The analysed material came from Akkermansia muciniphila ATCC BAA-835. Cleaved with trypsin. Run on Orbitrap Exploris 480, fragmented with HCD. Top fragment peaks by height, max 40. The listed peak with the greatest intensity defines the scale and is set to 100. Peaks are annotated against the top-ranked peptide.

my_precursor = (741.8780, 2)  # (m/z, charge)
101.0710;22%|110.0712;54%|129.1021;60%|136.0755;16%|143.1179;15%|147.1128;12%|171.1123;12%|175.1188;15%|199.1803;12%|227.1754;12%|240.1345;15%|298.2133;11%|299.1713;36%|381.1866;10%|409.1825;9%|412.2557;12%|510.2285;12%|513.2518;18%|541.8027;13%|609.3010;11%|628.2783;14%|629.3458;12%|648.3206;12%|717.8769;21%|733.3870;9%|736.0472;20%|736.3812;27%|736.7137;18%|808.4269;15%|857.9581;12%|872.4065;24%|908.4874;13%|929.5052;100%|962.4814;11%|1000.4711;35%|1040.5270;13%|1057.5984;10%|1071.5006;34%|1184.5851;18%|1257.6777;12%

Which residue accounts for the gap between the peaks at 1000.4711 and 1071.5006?
The gap comes to 71.0295. The residue that fits is alanine (A), residue mass 71.0371.

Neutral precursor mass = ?
Take the m/z, subtract 1.00728, multiply what remains by 2, and you get 1481.741 Da.

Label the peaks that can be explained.
immonium Q (101.07); immonium H (110.07); a(2) (143.12); b(2) (171.11); y(1) (175.12); b(3) (299.17); b(4) (412.26); y(4) (513.25); y(5) (628.28); y(7) (872.41); y(8) (1000.47); y(9) (1071.50); y(10) (1184.59)

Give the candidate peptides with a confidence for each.
AVQLAQMLDSHNR (firm)